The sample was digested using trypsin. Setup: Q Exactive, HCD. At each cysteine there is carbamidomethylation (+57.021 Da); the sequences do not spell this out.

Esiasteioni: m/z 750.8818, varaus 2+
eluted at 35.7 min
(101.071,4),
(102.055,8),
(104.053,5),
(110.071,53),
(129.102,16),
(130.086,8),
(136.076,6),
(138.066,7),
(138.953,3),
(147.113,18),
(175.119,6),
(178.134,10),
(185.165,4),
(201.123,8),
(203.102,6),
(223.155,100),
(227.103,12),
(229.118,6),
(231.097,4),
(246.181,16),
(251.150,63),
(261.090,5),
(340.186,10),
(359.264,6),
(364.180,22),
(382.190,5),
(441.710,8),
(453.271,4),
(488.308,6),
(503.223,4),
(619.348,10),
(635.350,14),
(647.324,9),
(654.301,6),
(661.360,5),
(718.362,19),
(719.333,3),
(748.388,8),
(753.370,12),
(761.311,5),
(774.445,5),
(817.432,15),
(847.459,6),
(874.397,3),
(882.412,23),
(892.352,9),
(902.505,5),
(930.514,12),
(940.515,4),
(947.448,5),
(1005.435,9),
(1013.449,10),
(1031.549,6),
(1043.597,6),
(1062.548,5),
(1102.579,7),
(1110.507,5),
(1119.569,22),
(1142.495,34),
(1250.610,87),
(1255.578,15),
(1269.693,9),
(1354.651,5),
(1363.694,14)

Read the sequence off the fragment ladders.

The precursor at m/z 750.8818, charge 2+, has a neutral mass of 1499.749 Da.

In the y series, reading runs from the C-terminus and begins at water plus a proton (19.018):
y1 147.113: +128.095 = K
y2 246.181: +99.068 = V
y3 359.264: +113.083 = L/I
y4 488.308: +129.044 = E
y5 619.348: +131.040 = M
y6 748.388: +129.040 = E
y7 847.459: +99.071 = V
y9 1062.548: +215.089 = possibly N + T, or Q + S (order not shown)
y10 1119.569: +57.021 = G
y11 1250.610: +131.041 = M
y12 1363.694: +113.084 = L/I
From: last y ion; to: whole peptide (MH+); difference: 137.06 = H

b series | from N-terminus | start H+ (1.007):
b2 251.150: +250.143 = possibly H + L/I (order not shown)
b3 382.190: +131.040 = M
b 654.301: +272.111 = an unread stretch
b 753.370: +99.069 = V
b 882.412: +129.042 = E
b 1013.449: +131.037 = M
b 1142.495: +129.046 = E
b 1255.578: +113.083 = L/I
b 1354.651: +99.073 = V
Subtract the last b ion from the whole peptide (MH+, less water): 128.09 = K

Reading, N- to C-terminus: HLMG[gap 215.089]VEMELVK (unresolved stretches are given as masses). Each L may be isoleucine.

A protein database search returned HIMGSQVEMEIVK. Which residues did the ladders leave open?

SQ weighs 215.091, for the gap of 215.089.
Its calculated mass is 1499.748 Da, and the precursor gives 1499.749.

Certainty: confident
Peak annotations:
m/z 223.155: a_2
m/z 1250.610: y_11
m/z 251.150: b_2
m/z 110.071: immonium H
m/z 1142.495: b_10
m/z 882.412: b_8
m/z 364.180: b_3-H2O
m/z 1119.569: y_10
m/z 147.113: y_1
m/z 246.181: y_2
m/z 129.102: y_1-H2O
m/z 1255.578: b_11
m/z 1363.694: y_12
m/z 753.370: b_7
m/z 619.348: y_5
m/z 1013.449: b_9
m/z 201.123: int(VE-CO)
m/z 441.710: b_8++
m/z 130.086: y_1-NH3
m/z 102.055: immonium E
m/z 748.388: y_6
m/z 654.301: b_6
m/z 847.459: y_7
m/z 229.118: int(VE)
m/z 359.264: y_3
m/z 488.308: y_4
m/z 104.053: immonium M
m/z 1354.651: b_12
m/z 382.190: b_3
m/z 261.090: int(EM)
m/z 1062.548: y_9
m/z 101.071: immonium Q